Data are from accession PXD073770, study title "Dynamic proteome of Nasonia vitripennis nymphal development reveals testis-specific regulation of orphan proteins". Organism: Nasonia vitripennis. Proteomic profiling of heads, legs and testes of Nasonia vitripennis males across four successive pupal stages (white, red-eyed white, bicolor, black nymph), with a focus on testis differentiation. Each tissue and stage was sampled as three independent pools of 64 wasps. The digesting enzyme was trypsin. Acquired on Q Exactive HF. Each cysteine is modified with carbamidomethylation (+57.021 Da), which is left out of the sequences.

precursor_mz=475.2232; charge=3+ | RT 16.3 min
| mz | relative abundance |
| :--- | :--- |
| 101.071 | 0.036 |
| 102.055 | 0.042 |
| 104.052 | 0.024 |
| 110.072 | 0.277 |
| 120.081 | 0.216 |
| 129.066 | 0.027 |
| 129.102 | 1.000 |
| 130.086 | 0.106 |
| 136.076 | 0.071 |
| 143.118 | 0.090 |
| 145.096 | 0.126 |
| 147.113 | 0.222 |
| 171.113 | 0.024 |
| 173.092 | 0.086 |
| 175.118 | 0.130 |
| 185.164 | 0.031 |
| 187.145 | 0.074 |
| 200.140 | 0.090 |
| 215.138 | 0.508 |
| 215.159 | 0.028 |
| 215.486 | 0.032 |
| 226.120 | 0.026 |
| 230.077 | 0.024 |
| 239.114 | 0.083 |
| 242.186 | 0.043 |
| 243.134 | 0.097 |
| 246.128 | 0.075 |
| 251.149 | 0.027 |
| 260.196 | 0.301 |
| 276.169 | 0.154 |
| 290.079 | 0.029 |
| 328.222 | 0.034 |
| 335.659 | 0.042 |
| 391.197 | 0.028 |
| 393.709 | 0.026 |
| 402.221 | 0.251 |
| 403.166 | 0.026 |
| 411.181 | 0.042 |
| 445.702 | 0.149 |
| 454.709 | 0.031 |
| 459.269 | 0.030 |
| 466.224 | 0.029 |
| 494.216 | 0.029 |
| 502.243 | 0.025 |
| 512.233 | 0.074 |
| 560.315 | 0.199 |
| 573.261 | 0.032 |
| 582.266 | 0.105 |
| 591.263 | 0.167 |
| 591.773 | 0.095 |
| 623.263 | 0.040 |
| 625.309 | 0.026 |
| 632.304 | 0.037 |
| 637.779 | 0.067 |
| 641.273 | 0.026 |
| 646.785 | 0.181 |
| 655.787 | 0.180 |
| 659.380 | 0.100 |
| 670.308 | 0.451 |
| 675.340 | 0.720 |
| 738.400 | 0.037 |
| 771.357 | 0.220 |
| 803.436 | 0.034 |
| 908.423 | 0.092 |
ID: IECLHTPCHTR
P(correct): 0.99
Modifications: only the fixed ones | Molecular formula: C58H94N20O18S2 | Calculated mass: 1422.6496 Da | Precursor error: -1.3 ppm | Explained intensity: 38% | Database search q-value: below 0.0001 | Source protein: hydroxyacylglutathione hydrolase (100118152, A0A7M7G347) | Location: 149-159 | Taxon: Nasonia vitripennis | Precursor neutral mass: 1422.648 Da | Order not shown by the fragments: C8-H9
Annotation: 175.118 y1 | 276.169 y2 | 573.261 y4 | 670.308 y5 | 335.659 y5²⁺ | 771.357 y6 | 908.423 y7 | 454.709 y7²⁺ | 591.263 y9²⁺ | 655.787 y10²⁺ | 243.134 b2 | 403.166 b3 | 445.702 y7-H2O²⁺ | 502.243 y8-H2O²⁺ | 582.266 y9-H2O²⁺ | 646.785 y10-H2O²⁺ | 215.138 a2 | 411.181 int. CLH | 102.055 immonium E | 110.072 immonium H